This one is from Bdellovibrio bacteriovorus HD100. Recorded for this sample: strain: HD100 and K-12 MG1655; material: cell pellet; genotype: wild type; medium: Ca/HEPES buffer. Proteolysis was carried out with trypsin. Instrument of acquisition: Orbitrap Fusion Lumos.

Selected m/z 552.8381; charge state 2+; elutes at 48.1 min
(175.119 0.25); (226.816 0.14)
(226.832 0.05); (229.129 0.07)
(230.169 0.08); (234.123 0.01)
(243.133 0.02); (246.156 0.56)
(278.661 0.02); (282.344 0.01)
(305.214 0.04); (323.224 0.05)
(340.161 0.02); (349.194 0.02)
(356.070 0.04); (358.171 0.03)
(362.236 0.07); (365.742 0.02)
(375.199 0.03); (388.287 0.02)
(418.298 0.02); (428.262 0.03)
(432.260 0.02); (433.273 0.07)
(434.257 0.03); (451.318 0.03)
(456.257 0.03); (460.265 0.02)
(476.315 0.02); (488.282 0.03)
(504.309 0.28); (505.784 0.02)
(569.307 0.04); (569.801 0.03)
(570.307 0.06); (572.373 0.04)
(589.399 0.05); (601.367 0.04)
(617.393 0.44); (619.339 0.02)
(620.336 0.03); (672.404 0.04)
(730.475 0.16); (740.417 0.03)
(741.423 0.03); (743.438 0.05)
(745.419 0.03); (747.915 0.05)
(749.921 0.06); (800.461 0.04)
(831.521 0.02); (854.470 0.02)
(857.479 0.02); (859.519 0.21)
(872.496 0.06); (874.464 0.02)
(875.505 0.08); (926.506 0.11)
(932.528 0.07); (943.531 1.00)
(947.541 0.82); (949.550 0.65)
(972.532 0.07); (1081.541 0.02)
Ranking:
* (+304.21)-GAAIIEAR, 99%
Modifications: a TMTpro tag on the N-terminus | Chemical formula: C42[13C]7H86N12[15N]2O14 | Calculated monoisotopic mass: 1103.6623 Da | Mass error: -0.6 ppm | Bond coverage: 7 of 7 | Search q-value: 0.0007 | Source protein: Malate dehydrogenase (mdh, P61973) | Residues: 237-244 | Organism: Bdellovibrio bacteriovorus | Neutral mass: 1103.662 Da | Residues the ladder does not order: none
Peak labels: [(175.119, "y1"), (229.129, "y2-NH3"), (246.156, "y2"), (305.214, "cleaved tag"), (358.171, "y3-NH3"), (362.236, "b1"), (375.199, "y3"), (433.273, "b2"), (476.315, "a3"), (488.282, "y4"), (504.309, "b3"), (589.399, "a4"), (601.367, "y5"), (617.393, "b4"), (672.404, "y6"), (730.475, "b5"), (743.438, "y7"), (831.521, "a6"), (859.519, "b6")]